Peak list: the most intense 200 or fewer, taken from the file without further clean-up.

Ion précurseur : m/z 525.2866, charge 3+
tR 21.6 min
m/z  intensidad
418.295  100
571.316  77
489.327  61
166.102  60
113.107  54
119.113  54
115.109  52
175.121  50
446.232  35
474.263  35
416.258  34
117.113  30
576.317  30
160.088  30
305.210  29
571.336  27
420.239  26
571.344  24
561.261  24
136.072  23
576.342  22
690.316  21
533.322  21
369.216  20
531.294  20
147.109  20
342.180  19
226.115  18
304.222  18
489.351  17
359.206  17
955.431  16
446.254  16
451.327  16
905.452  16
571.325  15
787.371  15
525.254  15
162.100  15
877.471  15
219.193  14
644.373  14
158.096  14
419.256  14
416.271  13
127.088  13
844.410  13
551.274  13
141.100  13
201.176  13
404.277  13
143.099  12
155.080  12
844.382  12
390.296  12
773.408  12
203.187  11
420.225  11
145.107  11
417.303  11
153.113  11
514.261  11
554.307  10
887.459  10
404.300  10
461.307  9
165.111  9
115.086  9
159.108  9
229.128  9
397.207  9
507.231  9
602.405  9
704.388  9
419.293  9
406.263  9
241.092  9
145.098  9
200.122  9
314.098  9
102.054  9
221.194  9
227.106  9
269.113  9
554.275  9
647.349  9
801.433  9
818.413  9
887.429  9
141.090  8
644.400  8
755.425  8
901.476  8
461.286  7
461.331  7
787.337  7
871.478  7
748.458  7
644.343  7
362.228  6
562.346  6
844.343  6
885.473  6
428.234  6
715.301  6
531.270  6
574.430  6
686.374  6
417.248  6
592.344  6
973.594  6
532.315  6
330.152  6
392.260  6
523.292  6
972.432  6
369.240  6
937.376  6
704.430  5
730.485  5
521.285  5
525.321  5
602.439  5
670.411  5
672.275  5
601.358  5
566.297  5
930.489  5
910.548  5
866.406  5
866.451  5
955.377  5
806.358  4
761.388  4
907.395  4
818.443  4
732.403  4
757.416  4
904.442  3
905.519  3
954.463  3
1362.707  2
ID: (+304.21)-LAIQGPEDSPSR (0.99)
Modified residues: an iTRAQ 8-plex tag on the N-terminus
Formula: C60[13C]7H112N19[15N]O23
Backbone bonds with an ion: 10 of 11
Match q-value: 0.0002
Protein match: Myeloid leukemia factor 2 (MLF2, A0ABI7XFS0)
Protein positions: 297-308
Identified fragments: b_1 (418.295) | b_2 (489.327) | tag reporter (113.107) | tag reporter (119.113) | tag reporter (115.109) | y_1 (175.121) | y_4 (446.232) | tag reporter (117.113) | y_5 (561.261) | y_6 (690.316) | y_3-NH3 (342.180) | y_3 (359.206) | y_9-NH3 (955.431) | y_7 (787.371) | y_8 (844.382) | a_1 (390.296) | E immonium (102.054) | a_2 (461.331) | y_4-H2O (428.234) | a_3 (574.430) | y_9 (972.432) | b_4 (730.485)

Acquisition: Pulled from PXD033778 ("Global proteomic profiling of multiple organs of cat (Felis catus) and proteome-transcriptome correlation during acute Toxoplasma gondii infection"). The sample was sourced from Felis catus. Experimental condition: time: 7 days post-infection. Proteins were digested with trypsin. Spectrometer: TripleTOF 5600.